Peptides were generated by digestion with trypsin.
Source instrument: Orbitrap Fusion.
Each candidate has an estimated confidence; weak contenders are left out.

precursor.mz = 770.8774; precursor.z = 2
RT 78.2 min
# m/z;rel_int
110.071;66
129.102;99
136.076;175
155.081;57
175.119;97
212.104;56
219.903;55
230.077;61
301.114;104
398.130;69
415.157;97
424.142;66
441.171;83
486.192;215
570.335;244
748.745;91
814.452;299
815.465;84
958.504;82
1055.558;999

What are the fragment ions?
  155.081 PG internal
  175.119 y1
  230.077 ND internal
  301.114 b3
  398.130 b4-NH3
  415.157 b4
  486.192 b5
  570.335 y5
  814.452 y7
  958.504 y9
  1055.558 y10

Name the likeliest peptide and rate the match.
1) ANDNAPGSPFPAQVR | 99%

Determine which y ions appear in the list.
y1, y5, y7, y9 and y10.